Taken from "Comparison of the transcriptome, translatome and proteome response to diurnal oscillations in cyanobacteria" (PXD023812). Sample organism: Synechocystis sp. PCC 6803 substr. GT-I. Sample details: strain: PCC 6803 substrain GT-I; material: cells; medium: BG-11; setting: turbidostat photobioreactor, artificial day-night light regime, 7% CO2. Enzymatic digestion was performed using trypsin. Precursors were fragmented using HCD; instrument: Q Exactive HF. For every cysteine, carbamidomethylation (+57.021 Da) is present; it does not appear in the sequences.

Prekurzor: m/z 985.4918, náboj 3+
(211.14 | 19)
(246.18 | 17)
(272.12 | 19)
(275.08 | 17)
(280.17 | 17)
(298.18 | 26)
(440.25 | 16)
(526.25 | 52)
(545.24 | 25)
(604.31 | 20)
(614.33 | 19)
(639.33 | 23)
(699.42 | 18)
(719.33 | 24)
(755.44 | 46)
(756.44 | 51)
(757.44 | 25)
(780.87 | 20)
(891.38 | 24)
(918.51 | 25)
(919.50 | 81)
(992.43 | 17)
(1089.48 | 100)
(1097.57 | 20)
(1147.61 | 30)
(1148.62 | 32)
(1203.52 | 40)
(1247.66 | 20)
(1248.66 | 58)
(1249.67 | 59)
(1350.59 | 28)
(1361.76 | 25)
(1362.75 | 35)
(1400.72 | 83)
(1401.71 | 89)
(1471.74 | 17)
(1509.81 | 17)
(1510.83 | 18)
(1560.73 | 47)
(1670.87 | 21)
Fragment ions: 604.31 = y5; 719.33 = y6; 891.38 = y8; 992.43 = y9; 1089.48 = y10; 545.24 = y10^2; 1203.52 = y11; 1350.59 = y12; 1560.73 = y14; 780.87 = y14^2; 1097.57 = b11; 280.17 = int(PVT-H2O); 298.18 = int(PVT)
Interpretation: VVSTVNPTAPMPVTPIFNPTGN(+0.98)DSVENR, highly likely
Modified residues: deamidation on N22; Chemical formula: C128H204N34O44S; Mass error: +1.5 ppm; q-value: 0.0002; Source protein: Ribonucleoside-diphosphate reductase subunit beta (slr0591, P74732); Measured neutral mass: 2953.454 Da